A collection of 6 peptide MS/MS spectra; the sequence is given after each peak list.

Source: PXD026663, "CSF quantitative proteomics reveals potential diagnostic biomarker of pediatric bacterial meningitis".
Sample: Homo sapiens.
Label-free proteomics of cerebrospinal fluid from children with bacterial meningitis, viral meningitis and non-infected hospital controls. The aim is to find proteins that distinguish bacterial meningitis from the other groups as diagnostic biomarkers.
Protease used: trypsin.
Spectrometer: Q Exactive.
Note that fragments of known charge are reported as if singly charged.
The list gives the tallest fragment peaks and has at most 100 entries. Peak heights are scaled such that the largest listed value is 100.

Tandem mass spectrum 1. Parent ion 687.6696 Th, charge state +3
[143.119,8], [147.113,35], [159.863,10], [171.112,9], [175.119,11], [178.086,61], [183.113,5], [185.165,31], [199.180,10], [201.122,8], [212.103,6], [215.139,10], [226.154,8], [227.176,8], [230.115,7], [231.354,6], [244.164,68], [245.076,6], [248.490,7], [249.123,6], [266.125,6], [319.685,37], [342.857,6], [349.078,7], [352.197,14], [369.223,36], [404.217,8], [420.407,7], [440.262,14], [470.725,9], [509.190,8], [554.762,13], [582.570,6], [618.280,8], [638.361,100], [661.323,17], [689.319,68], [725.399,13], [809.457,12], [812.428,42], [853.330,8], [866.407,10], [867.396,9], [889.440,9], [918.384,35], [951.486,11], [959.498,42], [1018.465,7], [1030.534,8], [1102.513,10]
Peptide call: LLGDC[Carbamidomethyl]QAC[Carbamidomethyl]LAFSSPTAPPR
Estimated probability: 99%
Other contenders: none in contention
Ions assigned:
mz,ion
143.119,int(LG-CO)
171.112,int(LG)
175.119,y1
199.180,a2
227.176,b2
319.685,y6++
352.197,y3-NH3
369.223,y3
440.262,y4
638.361,y6
725.399,y7
812.428,y8
918.384,b8
959.498,y9
1030.534,y10
1102.513,b10

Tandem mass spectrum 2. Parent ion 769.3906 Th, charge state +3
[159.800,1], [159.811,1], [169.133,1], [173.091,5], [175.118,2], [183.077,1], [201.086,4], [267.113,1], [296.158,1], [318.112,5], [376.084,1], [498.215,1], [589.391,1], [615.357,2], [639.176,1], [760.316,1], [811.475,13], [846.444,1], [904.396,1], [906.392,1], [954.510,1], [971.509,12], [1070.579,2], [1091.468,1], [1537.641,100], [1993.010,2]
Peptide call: EALSDVVGDHNVVC[Carbamidomethyl]PVAQLAGR
Estimated probability: 90%
Other contenders: none in contention
Ions assigned:
mz,ion
173.091,a2
175.118,y1
183.077,b2-H2O
201.086,b2
296.158,b3-H2O
498.215,b5-H2O
615.357,y6
811.475,y8
846.444,y16++
971.509,y9
1070.579,y10
1993.010,y19

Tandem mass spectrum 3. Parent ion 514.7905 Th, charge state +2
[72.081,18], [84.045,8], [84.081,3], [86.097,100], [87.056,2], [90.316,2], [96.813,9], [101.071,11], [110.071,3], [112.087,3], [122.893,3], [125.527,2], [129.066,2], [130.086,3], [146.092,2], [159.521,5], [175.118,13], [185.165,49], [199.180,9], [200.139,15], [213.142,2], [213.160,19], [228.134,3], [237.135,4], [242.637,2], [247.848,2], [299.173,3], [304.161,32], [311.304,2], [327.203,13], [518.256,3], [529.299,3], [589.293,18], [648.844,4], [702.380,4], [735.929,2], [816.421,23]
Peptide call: LVNIAVDER
Estimated probability: 99%
Other contenders: none in contention
Ions assigned:
mz,ion
72.081,immonium V
84.045,immonium E-H2O
86.097,immonium L/I
87.056,immonium N
112.087,immonium R-NH3
175.118,y1
185.165,a2
200.139,int(NI-CO)
213.160,b2
228.134,int(NI)
299.173,int(NIA)
304.161,y2
327.203,b3
518.256,y4
589.293,y5
702.380,y6
816.421,y7

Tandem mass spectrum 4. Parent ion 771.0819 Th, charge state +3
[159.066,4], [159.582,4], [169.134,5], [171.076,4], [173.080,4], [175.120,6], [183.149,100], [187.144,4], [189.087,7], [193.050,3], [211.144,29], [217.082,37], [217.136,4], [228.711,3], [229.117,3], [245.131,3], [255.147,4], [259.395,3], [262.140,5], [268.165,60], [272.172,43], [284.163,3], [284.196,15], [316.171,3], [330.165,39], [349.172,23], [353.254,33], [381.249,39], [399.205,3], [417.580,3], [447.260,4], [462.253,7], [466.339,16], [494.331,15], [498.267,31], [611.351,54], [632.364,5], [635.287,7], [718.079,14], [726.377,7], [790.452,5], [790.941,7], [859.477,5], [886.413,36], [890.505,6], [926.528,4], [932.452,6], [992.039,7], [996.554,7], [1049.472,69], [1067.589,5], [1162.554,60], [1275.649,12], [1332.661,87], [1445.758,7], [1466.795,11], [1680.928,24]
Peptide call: TDLMAVTLAQSLAHNIGIISDK
Estimated probability: 99%
Other contenders: none in contention
Ions assigned:
mz,ion
189.087,a2
217.082,b2
262.140,y2
330.165,b3
349.172,y3
462.253,y4
632.364,y6
790.452,y15++
859.477,y8
890.505,y17++
996.554,y9
1067.589,y10
1466.795,y14
1680.928,y16

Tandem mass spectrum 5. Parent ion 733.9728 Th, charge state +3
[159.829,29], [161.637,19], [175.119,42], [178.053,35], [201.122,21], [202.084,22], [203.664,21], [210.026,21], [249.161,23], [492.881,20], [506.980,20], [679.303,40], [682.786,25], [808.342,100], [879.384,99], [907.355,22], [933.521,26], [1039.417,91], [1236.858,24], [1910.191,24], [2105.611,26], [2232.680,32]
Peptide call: LHQC[Carbamidomethyl]ETYGTAC[Carbamidomethyl]AEC[Carbamidomethyl]C[Carbamidomethyl]LAR
Estimated probability: 90%
Other contenders: none in contention
Ions assigned:
mz,ion
175.119,y1
679.303,y5
808.342,y6
879.384,y7
1039.417,y8

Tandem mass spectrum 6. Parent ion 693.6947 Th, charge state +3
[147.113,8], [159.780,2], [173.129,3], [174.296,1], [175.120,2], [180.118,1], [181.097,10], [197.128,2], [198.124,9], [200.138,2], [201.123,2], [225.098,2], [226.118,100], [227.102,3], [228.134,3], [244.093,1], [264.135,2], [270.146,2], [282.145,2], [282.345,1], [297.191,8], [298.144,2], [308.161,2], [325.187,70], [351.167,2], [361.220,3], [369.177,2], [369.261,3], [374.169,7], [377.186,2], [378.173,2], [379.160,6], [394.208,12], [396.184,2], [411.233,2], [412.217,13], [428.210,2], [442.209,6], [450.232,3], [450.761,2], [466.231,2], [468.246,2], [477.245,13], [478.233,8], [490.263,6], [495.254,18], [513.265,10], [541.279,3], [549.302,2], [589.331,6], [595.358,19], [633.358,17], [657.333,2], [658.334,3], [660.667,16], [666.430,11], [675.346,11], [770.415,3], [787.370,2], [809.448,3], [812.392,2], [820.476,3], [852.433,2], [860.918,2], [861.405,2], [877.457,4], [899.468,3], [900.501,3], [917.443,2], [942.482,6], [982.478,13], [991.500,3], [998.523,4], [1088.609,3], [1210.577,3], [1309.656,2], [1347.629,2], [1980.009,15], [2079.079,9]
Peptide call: VPEARPNSMVVEHPEFLK
Estimated probability: 99%
Other contenders: none in contention
Ions assigned:
mz,ion
147.113,y1
197.128,b2
308.161,b3-H2O
450.232,y7++
541.279,b10++
549.302,y9++
633.358,y5
658.334,y11++
660.667,y17+++
770.415,y6
877.457,y15++
899.468,y7
982.478,b9
998.523,y8
1309.656,b12
1980.009,y17
2079.079,parent